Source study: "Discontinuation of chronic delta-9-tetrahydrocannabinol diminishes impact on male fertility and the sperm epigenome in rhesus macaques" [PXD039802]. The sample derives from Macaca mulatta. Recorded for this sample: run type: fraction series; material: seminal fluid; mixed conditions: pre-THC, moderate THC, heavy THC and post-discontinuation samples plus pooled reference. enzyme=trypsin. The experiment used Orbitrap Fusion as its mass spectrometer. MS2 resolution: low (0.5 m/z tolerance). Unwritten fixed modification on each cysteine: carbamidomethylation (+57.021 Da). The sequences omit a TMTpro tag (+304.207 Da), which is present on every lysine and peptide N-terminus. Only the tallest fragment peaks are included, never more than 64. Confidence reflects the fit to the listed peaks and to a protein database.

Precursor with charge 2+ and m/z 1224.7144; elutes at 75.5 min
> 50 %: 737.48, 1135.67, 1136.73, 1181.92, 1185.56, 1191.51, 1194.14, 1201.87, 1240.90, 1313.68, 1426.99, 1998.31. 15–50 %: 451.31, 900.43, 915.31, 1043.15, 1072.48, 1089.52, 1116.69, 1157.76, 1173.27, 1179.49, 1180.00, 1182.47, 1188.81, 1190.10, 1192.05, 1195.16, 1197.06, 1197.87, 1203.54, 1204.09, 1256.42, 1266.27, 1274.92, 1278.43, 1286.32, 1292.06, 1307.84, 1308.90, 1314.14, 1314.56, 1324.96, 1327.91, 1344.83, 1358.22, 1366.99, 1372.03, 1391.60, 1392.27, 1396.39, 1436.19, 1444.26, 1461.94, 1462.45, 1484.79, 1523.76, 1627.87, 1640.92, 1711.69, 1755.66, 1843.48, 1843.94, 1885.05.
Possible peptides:
  KAGVFSDLSNQELK, 0.99
Modifications: only the fixed ones | Monoisotopic mass: 2447.4206 Da | Precursor mass error: -2.6 ppm | Intensity explained: 25% | Backbone bonds with an ion: 8 of 13 | Neutral mass: 2447.414 Da
Assignments: 1313.68 b7, 1135.67 y7, 737.48 b1, 1998.31 b13, 1426.99 b8, 1136.73 y7 13C, 1484.79 y10, 1711.69 y13, 1885.05 b12, 1627.87 b10, 451.31 y1, 1640.92 y12